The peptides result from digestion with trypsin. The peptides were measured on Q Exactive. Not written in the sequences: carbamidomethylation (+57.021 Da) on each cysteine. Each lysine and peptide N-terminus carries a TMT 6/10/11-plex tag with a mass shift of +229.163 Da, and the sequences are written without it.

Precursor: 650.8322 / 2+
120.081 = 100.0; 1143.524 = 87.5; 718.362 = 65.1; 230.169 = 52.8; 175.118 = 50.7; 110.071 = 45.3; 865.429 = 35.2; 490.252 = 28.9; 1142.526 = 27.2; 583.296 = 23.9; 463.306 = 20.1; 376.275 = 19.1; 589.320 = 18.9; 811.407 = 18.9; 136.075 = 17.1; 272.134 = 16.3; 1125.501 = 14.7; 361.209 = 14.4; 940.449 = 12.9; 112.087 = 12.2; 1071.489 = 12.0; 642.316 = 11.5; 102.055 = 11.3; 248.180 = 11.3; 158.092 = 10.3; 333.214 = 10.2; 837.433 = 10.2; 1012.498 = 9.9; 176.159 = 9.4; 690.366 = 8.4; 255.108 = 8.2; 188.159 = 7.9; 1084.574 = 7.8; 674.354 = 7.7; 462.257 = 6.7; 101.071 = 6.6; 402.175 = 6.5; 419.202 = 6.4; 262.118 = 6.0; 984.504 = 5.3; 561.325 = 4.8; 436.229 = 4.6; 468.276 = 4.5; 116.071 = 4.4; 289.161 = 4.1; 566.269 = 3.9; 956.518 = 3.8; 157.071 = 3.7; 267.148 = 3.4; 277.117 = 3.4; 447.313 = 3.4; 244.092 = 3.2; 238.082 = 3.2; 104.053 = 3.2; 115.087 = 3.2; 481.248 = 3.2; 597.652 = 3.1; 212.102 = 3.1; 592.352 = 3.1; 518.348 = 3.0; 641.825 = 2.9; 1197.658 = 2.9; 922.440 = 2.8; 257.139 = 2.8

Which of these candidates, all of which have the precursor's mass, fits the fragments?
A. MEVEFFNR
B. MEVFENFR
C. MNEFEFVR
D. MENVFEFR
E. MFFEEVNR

Answer A: MEVEFFNR.

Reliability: confident
Annotated peaks: 102.055: E immonium, 104.053: M immonium, 112.087: R-NH3 immonium, 120.081: F immonium, 158.092: y1-NH3, 175.118: y1, 230.169: intact tag, 262.118: internal FN, 272.134: y2-NH3, 277.117: internal EF, 289.161: y2, 333.214: a1, 361.209: b1, 419.202: y3-NH3, 436.229: y3, 462.257: a2, 490.252: b2, 561.325: a3, 566.269: y4-NH3, 583.296: y4, 589.320: b3, 641.825: precursor-H2O++, 642.316: precursor-NH3++, 690.366: a4, 718.362: b4, 811.407: y6, 837.433: a5, 865.429: b5, 922.440: y7-H2O, 940.449: y7, 984.504: a6, 1012.498: b6